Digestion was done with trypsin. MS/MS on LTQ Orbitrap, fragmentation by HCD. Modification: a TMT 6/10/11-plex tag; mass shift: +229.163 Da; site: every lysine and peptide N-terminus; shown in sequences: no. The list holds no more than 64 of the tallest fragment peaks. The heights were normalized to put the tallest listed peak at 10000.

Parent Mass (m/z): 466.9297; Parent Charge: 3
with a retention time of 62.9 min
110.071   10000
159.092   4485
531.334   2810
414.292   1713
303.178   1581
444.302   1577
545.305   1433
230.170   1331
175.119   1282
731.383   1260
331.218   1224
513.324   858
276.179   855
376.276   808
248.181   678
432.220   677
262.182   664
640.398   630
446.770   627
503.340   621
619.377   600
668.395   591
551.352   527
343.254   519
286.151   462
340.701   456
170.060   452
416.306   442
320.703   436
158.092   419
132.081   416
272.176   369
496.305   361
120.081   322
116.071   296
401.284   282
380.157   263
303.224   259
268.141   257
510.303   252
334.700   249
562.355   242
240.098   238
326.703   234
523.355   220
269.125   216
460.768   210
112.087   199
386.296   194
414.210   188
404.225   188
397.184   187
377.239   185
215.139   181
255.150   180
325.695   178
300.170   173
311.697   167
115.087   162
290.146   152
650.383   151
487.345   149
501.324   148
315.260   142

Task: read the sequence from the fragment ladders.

From precursor m/z 466.9297 and charge 3+, the neutral mass comes to 1397.767 Da.

The y ions, taken from the C-terminus, build up from water plus a proton (19.018):
y1 175.119: +156.101 = R
y2 303.178: +128.059 = Q
y3 432.220: +129.042 = E
y4 545.305: +113.085 = L/I
y5 731.383: +186.078 = W
From the final y ion to the whole peptide (MH+): 667.39 = a gap (residues unknown)

b series, reading in from the N-terminus, initial value a proton (1.007):
b1 331.218: +330.211 = T with the terminal +229.16
b2 444.302: +113.084 = L/I
b3 531.334: +87.032 = S
b4 668.395: +137.061 = H

Matched peptide: TLSHWIEQR. Calculated mass: 1397.762 Da. These steps cannot tell L from I.

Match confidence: 0.99
Peak labels: 110.071 Imm-H, 112.087 Imm-R-NH3, 158.092 y1-NH3+, 159.092 Imm-W, 175.119 y1+, 230.170 whole tag, 272.176 int(WI-CO), 286.151 y2-NH3+, 300.170 int(WI), 303.178 y2+, 303.224 a1+, 325.695 b4-H2O++, 331.218 b1+, 334.700 b4++, 414.210 y3-H2O+, 416.306 a2+, 432.220 y3+, 444.302 b2+, 503.340 a3+, 513.324 b3-H2O+, 531.334 b3+, 545.305 y4+, 640.398 a4+, 650.383 b4-H2O+, 668.395 b4+, 731.383 y5+